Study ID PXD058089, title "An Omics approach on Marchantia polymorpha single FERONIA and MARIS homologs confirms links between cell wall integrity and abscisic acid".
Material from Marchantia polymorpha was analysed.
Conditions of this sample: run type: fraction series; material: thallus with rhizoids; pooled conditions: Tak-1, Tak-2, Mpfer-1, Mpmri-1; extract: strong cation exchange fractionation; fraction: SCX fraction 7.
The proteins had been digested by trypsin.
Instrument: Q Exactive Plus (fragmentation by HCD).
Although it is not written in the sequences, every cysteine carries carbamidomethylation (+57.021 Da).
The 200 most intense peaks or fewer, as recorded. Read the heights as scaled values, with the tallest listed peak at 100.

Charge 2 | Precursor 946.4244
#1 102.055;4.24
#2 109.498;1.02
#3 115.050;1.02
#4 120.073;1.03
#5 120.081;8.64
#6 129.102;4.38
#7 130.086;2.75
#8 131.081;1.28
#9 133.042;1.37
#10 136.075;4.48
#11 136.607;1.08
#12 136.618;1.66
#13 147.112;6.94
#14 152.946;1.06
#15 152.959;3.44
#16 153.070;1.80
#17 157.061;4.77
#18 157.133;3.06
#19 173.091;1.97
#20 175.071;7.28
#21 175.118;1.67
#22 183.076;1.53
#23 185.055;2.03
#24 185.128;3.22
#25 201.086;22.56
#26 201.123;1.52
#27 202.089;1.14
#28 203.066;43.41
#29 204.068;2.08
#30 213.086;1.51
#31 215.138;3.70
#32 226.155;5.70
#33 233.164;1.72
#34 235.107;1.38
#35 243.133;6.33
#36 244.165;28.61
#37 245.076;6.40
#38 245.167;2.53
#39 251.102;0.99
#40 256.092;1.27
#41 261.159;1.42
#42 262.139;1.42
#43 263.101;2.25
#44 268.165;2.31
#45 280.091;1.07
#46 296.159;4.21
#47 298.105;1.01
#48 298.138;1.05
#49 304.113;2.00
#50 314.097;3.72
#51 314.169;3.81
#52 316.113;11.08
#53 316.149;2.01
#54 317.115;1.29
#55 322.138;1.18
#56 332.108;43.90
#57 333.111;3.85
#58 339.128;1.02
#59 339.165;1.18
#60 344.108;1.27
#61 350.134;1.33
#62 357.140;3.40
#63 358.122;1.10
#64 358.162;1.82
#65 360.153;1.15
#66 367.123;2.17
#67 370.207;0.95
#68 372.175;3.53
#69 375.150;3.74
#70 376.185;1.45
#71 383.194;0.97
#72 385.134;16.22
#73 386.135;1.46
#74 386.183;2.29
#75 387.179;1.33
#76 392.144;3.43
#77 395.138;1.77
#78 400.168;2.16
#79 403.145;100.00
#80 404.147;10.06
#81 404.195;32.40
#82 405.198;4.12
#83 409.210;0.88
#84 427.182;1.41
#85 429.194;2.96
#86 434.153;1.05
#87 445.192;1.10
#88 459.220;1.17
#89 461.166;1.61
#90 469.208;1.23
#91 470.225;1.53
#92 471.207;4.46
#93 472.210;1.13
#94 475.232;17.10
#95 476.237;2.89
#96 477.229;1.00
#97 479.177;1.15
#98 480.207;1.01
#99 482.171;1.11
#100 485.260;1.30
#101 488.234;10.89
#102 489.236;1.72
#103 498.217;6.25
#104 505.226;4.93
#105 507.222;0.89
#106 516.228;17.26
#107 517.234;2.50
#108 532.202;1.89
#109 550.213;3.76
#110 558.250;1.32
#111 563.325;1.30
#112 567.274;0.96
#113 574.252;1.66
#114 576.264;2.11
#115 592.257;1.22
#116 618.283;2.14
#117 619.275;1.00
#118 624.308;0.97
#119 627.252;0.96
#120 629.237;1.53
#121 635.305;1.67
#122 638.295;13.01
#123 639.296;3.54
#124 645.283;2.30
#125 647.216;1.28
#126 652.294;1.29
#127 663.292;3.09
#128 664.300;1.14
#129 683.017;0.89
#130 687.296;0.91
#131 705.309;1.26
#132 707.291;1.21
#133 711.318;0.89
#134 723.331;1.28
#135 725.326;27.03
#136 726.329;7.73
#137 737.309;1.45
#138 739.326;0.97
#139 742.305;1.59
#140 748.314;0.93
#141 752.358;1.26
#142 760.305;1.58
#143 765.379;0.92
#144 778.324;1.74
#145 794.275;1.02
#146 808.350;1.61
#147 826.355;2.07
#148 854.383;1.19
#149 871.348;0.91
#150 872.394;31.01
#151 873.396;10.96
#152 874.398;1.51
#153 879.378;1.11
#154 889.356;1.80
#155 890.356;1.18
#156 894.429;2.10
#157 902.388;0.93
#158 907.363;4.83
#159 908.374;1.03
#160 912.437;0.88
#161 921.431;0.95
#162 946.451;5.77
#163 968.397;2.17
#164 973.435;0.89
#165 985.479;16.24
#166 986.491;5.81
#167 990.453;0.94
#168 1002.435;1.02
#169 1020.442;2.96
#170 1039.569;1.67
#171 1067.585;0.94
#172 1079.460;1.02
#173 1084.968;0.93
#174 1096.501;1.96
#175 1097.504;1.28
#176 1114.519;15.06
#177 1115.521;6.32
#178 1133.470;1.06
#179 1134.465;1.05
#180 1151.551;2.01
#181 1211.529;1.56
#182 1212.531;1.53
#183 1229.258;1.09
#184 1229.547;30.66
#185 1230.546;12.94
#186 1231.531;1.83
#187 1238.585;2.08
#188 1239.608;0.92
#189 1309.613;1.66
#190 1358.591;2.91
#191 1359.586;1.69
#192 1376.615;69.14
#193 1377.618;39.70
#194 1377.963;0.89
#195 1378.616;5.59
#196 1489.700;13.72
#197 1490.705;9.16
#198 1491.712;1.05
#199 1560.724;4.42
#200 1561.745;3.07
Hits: {"SDEAIFDELFSYACPK": "99%"}
Formula: C85H122N18O29S
Theoretical neutral mass: 1890.8346 Da
Precursor error: -0.2 ppm
Intensity explained: 85%
Backbone bonds with an ion: 14 of 15
Order not shown by the fragments: S1-D2
Peaks accounted for: 102.055: imm E; 120.081: imm F; 129.102: y1-H2O; 130.086: y1-NH3; 133.042: imm C(cam); 136.075: imm Y; 147.112: y1; 157.133: AI-CO internal; 173.091: EA-CO internal; 175.071: a2; 183.076: EA-H2O internal; 185.055: b2-H2O; 185.128: AI internal; 201.086: EA internal; 202.089: EA internal isotope; 203.066: b2; 204.068: b2 isotope; 215.138: EL-CO internal; 226.155: y2-H2O; 233.164: IF-CO internal; 235.107: FS internal; 243.133: EL internal; 244.165: y2; 245.076: DE internal; 245.167: y2 isotope; 251.102: SY internal; 261.159: IF internal; 263.101: FD internal; 296.159: EAI-H2O internal; 298.105: DEA-H2O internal; 304.113: a3; 314.097: b3-H2O; 314.169: EAI internal; 316.113: DEA internal; 317.115: DEA internal isotope; 322.138: SYA internal; 332.108: b3; 333.111: b3 isotope; 358.162: DEL internal; 375.150: a4; 376.185: IFD internal; 385.134: b4-H2O; 386.135: b4-H2O isotope; 386.183: y3-H2O; 392.144: FDE internal; 395.138: YAC internal; 403.145: b4; 404.147: b4 isotope; 404.195: y3; 405.198: y3 isotope; 429.194: DEAI internal; 469.208: FSYA internal; 475.232: y4; 476.237: y4 isotope; 477.229: ELFS internal; 482.171: SYAC internal; 488.234: a5; 489.236: a5 isotope; 498.217: b5-H2O; 505.226: IFDE internal; 516.228: b5; 517.234: b5 isotope; 635.305: a6; 638.295: y5; 639.296: y5 isotope; 645.283: b6-H2O; 663.292: b6; 664.300: b6 isotope; 725.326: y6; 726.329: y6 isotope; 760.305: b7-H2O; 778.324: b7; 854.383: y7-H2O; 872.394: y7; 873.396: y7 isotope; 874.398: y7 2nd isotope; 889.356: b8-H2O; 890.356: b8-H2O isotope; 907.363: b8; 908.374: b8 isotope; 985.479: y8; 986.491: y8 isotope; 1002.435: b9-H2O; 1020.442: b9; 1096.501: y9-H2O; 1097.504: y9-H2O isotope; 1114.519: y9; 1115.521: y9 isotope; 1211.529: y10-H2O; 1212.531: y10-H2O isotope; 1229.547: y10; 1230.546: y10 isotope; 1376.615: y11; 1377.618: y11 isotope; 1378.616: y11 2nd isotope; 1489.700: y12; 1490.705: y12 isotope; 1491.712: y12 2nd isotope; 1560.724: y13